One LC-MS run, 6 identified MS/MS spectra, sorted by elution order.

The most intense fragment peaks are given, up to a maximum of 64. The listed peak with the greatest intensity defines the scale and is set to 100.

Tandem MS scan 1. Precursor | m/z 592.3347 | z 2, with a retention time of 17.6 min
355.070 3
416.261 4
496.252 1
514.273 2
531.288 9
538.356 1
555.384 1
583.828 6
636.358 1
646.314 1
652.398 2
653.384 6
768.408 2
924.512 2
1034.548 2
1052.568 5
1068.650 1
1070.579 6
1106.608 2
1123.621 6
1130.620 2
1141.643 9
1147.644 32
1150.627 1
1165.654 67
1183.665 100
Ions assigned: 416.261 y3, 531.288 y4, 646.314 y5, 538.356 b4, 653.384 b5, 768.408 b6, 924.512 b7, 1052.568 b8, 636.358 b5-NH3, 583.828 parent-NH3^2+, 1183.665 parent
Best candidate: RPKRDDRQL, 90%

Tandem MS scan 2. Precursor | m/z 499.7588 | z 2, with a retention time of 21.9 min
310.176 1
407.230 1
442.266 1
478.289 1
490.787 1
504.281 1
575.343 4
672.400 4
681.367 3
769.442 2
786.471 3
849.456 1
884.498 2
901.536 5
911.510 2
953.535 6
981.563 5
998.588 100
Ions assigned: 681.367 b6, 849.456 b8
Best candidate: KPQQQAPAM, 90%

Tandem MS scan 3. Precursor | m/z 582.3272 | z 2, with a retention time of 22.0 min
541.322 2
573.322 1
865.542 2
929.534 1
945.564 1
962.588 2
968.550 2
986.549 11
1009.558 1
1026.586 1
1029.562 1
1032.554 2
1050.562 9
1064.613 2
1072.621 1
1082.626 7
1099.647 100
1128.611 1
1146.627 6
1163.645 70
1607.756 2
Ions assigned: 929.534 y7, 1026.586 y8, 1032.554 b8, 865.542 y7-CH4SO, 962.588 y8-CH4SO, 1009.558 y8-NH3, 968.550 b8-CH4SO, 573.322 parent-H2O^2+, 1163.645 parent
Best candidate: HPRM[Oxidation]PLQRL, 90%

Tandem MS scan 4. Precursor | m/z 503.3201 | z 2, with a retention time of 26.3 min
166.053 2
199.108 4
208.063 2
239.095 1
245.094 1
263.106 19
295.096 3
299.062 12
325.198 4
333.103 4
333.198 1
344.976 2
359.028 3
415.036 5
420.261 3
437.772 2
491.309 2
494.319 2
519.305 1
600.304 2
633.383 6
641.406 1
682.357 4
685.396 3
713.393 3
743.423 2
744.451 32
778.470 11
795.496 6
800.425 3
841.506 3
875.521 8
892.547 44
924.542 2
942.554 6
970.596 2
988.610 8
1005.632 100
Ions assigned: 795.496 y6, 892.547 y7, 437.772 b7^2+, 641.406 y5-NH3, 778.470 y6-NH3, 875.521 y7-NH3, 494.319 parent-H2O^2+, 1005.632 parent
Best candidate: LPHLTRRL, 90%
Apparently also in the isolation window: APRPPPKPM[Oxidation]/2 at m/z 503.78, with 166.053 y1, 263.106 y2, 325.198 b3, 519.305 b5, 682.357 y6, 744.451 b7, 841.506 b8

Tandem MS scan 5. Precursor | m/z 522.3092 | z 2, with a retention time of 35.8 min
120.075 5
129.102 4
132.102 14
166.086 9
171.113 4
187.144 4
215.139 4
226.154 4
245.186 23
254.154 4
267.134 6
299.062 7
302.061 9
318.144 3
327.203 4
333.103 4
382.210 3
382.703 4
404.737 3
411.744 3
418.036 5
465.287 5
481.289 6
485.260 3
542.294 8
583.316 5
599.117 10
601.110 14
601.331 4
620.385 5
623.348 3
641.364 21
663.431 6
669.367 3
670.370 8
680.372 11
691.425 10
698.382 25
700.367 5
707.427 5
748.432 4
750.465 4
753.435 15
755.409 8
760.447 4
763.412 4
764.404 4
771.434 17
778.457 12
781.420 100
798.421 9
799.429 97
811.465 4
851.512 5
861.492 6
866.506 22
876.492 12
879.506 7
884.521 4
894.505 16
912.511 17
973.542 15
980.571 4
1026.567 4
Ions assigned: 132.102 y1, 245.186 y2, 327.203 b3, 542.294 b5, 641.364 b6, 698.382 b7, 799.429 b8, 912.511 b9, 623.348 b6-H2O, 680.372 b7-H2O, 781.420 b8-H2O, 894.505 b9-H2O, 171.113 a2, 771.434 a8, 884.521 a9, 187.144 internal-TL-CO, 215.139 internal-TL, 226.154 internal-PK
Best candidate: TPKSQVGTLL, 99%

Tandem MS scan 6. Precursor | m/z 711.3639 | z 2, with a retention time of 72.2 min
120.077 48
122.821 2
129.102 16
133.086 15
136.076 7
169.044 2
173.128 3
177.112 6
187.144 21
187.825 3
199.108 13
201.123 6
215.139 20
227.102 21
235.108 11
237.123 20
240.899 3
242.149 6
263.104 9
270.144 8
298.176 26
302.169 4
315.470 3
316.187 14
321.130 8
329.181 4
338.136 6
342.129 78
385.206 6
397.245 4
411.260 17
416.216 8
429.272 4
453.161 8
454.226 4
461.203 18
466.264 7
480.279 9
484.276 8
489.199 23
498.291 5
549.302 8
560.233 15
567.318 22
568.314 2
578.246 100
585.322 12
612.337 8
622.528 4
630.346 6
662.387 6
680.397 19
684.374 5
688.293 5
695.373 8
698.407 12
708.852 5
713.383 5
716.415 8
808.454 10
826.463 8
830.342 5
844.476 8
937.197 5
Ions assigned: 237.123 y2, 578.246 y5, 215.139 b2, 316.187 b3, 429.272 b4, 716.415 b7, 844.476 b8, 560.233 y5-H2O, 688.293 y6-H2O, 298.176 b3-H2O, 411.260 b4-H2O, 498.291 b5-H2O, 585.322 b6-H2O, 698.407 b7-H2O, 826.463 b8-H2O, 187.144 a2, 302.169 internal-TIS, 329.181 internal-SLQ, 342.129 internal-PED, 416.216 internal-SSLQ, 489.199 internal-PEDF
Best candidate: TLTISSLQPEDFA, 99%

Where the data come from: Biological source: Homo sapiens. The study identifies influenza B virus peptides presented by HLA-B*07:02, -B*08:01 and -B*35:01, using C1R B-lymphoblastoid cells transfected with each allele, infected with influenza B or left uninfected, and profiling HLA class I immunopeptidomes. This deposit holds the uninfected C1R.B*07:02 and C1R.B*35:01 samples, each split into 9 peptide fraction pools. Recorded for this sample: strain: C1R.B*07:02; material: B-lymphoblastoid cells; genotype: transfected with HLA-B*07:02; treatment: uninfected; extract: HLA class I peptides immunopurified with W6/32 antibody; fraction: pool 6. The peptides under study were measured in the absence of a protease digestion step. Instrument used: Q Exactive.